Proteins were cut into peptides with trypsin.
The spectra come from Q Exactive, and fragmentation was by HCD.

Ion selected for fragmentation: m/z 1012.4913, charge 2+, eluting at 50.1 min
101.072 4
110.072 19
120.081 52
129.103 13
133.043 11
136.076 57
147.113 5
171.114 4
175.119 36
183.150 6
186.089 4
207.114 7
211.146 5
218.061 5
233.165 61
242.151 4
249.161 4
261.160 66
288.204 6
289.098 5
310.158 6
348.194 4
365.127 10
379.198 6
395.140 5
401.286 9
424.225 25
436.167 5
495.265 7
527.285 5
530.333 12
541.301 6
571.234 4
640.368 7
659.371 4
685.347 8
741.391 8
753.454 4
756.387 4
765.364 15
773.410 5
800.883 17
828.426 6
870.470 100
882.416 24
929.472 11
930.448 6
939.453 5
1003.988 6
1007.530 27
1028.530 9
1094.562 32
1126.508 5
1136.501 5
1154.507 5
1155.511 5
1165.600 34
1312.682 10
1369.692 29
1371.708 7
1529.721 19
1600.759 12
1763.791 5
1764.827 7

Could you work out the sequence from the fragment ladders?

The precursor's neutral mass is 2022.968 Da, given m/z 1012.4913 and charge 2+.

The y series is read from the C-terminus and starts from water plus a proton (19.018):
y1 175.119: +156.101 = R
y2 288.204: +113.085 = L/I
y3 401.286: +113.082 = L/I
y4 530.333: +129.047 = E
y5 659.371: +129.038 = E
y6 773.410: +114.039 = N
y7 870.470: +97.060 = P
y8 1007.530: +137.060 = H
y9 1094.562: +87.032 = S
y10 1165.600: +71.038 = A
y12 1369.692: +204.092 = a mass that would fit F + G
y13 1529.721: +160.029 = C(+57.02)
y14 1600.759: +71.038 = A
Gap between the last y ion and the whole peptide (MH+): 423.22 = a stretch of undetermined residues

b ions in order from the N-terminus, measured from a proton (1.007):
b2 261.160: +260.153 = a mass that would fit F + L/I
b3 424.225: +163.065 = Y
b4 495.265: +71.040 = A
b(n) 1154.507: +659.242 = a stretch of undetermined residues

Sequence with mass gaps: [260.153]YAC[Carbamidomethyl][204.092]ASHPNEELLR. Each L may be isoleucine.

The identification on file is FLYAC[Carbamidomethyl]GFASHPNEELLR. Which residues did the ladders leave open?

The gap of 260.153 is FL, calculated 260.152.
The gap of 204.092 is GF, calculated 204.090.
Peptide mass: 2022.962 Da (calculated).

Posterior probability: 99%
What each peak is: {"175.119": "y1 +R", "288.204": "y2 +L", "401.286": "y3 +L", "530.333": "y4 +E", "659.371": "y5 +E", "773.410": "y6 +N", "870.470": "y7 +P", "1007.530": "y8 +H", "1094.562": "y9 +S", "1165.600": "y10 +A", "1369.692": "y12 +GF", "685.347": "y12 2+", "1529.721": "y13 +C[Carbamidomethyl]", "765.364": "y13 2+", "1600.759": "y14 +A", "800.883": "y14 2+", "882.416": "y15 2+ +Y", "261.160": "b2 +FL", "424.225": "b3 +Y", "495.265": "b4 +A", "1154.507": "b10", "756.387": "y6-NH3", "930.448": "y16-NH3 2+", "1136.501": "b10-H2O", "233.165": "a2", "218.061": "internal C[Carbamidomethyl]G", "289.098": "internal AC[Carbamidomethyl]G", "348.194": "internal LYA", "365.127": "internal C[Carbamidomethyl]GF", "395.140": "internal YAC[Carbamidomethyl]", "436.167": "internal AC[Carbamidomethyl]GF", "110.072": "imm. H", "120.081": "imm. F", "133.043": "imm. C(cam)", "136.076": "imm. Y", "1155.511": "b10 M+1"}